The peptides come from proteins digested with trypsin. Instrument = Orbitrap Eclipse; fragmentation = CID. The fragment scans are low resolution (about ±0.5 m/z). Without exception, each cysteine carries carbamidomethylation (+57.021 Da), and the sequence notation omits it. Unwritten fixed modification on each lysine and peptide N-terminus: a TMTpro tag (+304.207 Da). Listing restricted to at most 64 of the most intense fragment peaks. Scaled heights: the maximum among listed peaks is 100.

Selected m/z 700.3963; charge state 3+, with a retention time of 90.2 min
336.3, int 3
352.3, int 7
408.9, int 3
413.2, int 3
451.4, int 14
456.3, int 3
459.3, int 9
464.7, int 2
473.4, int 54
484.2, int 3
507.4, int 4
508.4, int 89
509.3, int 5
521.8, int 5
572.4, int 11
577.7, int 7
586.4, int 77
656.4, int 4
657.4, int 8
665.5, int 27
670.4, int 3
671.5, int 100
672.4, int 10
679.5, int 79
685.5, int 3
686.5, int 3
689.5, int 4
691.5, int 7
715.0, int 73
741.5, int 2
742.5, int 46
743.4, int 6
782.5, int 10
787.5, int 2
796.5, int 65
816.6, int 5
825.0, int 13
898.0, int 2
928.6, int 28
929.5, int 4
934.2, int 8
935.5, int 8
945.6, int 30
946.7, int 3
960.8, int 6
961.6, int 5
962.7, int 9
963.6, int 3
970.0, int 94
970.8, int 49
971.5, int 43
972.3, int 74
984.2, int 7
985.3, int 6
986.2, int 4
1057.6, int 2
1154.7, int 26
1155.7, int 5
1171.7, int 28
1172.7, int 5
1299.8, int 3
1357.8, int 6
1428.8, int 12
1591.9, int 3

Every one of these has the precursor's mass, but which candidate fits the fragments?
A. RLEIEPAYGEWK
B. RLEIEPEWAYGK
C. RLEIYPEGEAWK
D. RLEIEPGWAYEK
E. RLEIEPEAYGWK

Answer: B
b and y ions matched in the spectrum: 12 for A, 25 for B, 5 for C, 12 for D and 15 for E.

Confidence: high, 99%
Peaks accounted for:
* 671.5 = y3
* 508.4 = y2
* 679.5 = b8++
* 586.4 = b7++
* 715.0 = b9++
* 796.5 = b10++
* 473.4 = b5++
* 742.5 = y4
* 945.6 = b5
* 1171.7 = b7
* 928.6 = y5
* 1154.7 = y7
* 451.4 = y1
* 825.0 = b11++
* 1428.8 = b9
* 672.4 = y3 M+1
* 352.3 = b3++
* 1357.8 = b8
* 743.4 = y4 M+1
* 1172.7 = b7 M+1
* 521.8 = b6++
* 1155.7 = y7 M+1
* 509.3 = y2 M+1
* 816.6 = b4
* 929.5 = y5 M+1
* 670.4 = b8-H2O++
* 685.5 = b3-H2O
* 946.7 = b5 M+1
* 1591.9 = b10
* 408.9 = b4++
* 336.3 = y3++
* 787.5 = b10-H2O++
* 1057.6 = y6